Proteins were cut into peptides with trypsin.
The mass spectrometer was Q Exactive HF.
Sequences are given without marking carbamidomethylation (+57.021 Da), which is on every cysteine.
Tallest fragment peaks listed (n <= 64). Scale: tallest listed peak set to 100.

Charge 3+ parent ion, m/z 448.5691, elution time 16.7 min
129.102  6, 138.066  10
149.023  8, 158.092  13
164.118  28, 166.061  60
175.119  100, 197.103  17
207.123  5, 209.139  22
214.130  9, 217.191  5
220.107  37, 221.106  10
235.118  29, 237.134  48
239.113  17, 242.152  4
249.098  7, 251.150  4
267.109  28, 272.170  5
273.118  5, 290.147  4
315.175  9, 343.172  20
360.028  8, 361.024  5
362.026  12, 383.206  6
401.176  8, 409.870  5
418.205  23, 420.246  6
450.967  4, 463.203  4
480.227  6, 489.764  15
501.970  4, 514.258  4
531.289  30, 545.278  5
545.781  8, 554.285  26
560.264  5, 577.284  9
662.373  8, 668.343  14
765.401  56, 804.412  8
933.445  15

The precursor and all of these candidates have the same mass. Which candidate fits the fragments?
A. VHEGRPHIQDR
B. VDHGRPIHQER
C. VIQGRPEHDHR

(A)

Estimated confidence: secure
Interpreted peaks: 175.119 [y1 +R], 290.147 [y2 +D], 418.205 [y3 +Q], 531.289 [y4 +I], 668.343 [y5 +H], 765.401 [y6 +P], 383.206 [y6^2+], 489.764 [y8^2+ +GR], 554.285 [y9^2+ +E], 237.134 [b2 +VH], 158.092 [y1-17], 273.118 [y2-17], 401.176 [y3-17], 514.258 [y4-17], 545.278 [y9-18^2+], 209.139 [a2], 207.123 [internal PH-28], 214.130 [internal GR], 235.118 [internal PH], 239.113 [internal HE-28], 242.152 [internal IQ], 249.098 [internal HE-18], 251.150 [internal HI], 267.109 [internal HE], 343.172 [internal EGR]